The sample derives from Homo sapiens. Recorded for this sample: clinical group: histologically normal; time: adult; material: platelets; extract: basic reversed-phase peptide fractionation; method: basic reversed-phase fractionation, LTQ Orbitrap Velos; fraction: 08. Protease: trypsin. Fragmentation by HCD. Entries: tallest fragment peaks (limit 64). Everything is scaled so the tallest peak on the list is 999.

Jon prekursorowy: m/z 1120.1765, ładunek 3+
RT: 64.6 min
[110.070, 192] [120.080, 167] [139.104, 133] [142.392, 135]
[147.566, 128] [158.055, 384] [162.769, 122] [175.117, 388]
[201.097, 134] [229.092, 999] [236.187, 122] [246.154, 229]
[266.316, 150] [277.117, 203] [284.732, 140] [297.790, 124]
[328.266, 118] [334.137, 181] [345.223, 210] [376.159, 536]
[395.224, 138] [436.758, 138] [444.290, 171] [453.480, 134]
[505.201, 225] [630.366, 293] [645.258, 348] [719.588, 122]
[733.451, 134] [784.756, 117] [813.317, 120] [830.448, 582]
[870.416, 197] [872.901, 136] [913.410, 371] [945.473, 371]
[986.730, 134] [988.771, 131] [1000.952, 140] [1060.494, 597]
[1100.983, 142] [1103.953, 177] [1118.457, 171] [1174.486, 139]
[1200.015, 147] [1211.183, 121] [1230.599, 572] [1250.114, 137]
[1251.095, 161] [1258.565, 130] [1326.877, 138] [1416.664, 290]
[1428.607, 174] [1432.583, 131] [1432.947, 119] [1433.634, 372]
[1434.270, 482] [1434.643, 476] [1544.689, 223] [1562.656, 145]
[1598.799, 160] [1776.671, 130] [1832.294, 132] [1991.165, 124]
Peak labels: 175.117 is y1+ +R; 246.154 is y2+ +A; 345.223 is y3+ +V; 444.290 is y4+ +V; 630.366 is y5+ +W; 830.448 is y7+ +AE; 945.473 is y8+ +D; 1060.494 is y9+ +D; 1230.599 is y11+ +GI; 1416.664 is y13+ +GE; 158.055 is b2+ +(carb)-GG; 229.092 is b3+ +A; 376.159 is b4+ +F; 505.201 is b5+ +E; 913.410 is b9+; 645.258 is b7-H2O+; 201.097 is a3+; 277.117 is FE internal; 334.137 is FEG internal; 110.070 is immonium H; 120.080 is immonium F
First choice: (carb)-GGAFEGTLHGPFGHGYGEGAGEGIDDAEWVVAR
ID confidence: fairly confident, 90%
Other candidates: -
Mods: carbamylation on the N-terminus
Molecular formula: C148H208N42O49
Calculated mass: 3357.5075 Da
Protein match: EH domain-containing protein 3 (EHD3, Q9NZN3)
Protein positions: 411-443
Observed mass: 3357.508 Da